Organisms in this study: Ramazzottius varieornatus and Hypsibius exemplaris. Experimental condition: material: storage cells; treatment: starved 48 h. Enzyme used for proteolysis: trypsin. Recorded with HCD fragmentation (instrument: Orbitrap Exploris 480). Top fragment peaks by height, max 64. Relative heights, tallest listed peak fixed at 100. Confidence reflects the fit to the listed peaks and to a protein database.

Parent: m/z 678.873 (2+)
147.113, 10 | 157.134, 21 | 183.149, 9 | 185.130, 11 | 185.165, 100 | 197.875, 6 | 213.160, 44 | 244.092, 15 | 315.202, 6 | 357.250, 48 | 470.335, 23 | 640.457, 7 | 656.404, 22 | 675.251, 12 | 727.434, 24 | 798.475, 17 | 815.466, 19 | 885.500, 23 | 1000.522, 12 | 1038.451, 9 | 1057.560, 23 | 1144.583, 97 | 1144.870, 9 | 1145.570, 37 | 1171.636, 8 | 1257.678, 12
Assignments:
- 147.113: y1
- 357.250: y3
- 470.335: y4
- 656.404: y6
- 727.434: y7
- 798.475: y8
- 885.500: y9
- 1000.522: y10
- 1057.560: y11
- 1144.583: y12
- 1257.678: y13
- 213.160: b2
- 185.165: a2
Best candidate: VLSGDSAAGELPLK - 99%
Intensity explained: 73% | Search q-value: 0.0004